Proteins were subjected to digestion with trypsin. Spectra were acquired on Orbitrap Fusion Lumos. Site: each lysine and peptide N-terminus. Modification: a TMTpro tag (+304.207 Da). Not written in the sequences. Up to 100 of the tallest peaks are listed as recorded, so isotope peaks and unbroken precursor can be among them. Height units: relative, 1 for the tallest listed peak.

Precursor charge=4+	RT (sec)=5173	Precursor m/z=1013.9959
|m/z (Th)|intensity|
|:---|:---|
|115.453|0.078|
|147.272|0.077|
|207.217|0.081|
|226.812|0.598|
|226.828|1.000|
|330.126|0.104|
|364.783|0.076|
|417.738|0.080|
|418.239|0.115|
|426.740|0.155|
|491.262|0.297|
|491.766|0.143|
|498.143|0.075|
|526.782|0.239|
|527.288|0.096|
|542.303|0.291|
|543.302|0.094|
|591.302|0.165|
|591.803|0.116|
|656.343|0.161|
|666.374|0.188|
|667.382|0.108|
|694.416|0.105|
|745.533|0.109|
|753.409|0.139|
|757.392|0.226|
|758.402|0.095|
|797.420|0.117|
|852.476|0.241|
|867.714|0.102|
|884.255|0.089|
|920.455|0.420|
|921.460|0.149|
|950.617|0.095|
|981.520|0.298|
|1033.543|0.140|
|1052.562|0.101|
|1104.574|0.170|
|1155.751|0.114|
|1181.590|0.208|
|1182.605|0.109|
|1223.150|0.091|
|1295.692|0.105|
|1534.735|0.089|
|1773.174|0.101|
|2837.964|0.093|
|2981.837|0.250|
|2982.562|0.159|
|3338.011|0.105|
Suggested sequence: FDVSVEAELGQLGGQEDDVQVNEADALYTNPAQAR
ID confidence: fairly high, 90%
Modifications: only the fixed ones
Calculated mass: 4051.9572 Da
Intensity explained: 37%
Bonds covered: 12 of 34
Ions assigned:
ion	m/z
internal EAE	330.13
y5	542.30
y5+i	543.30
y6	656.34
b3	666.37
b3+i	667.38
b4	753.41
y7	757.39
y7+i	758.40
b5	852.48
y8	920.46
y8+i	921.46
b6	981.52
y9	1033.54
b7	1052.56
y10	1104.57
b8	1181.59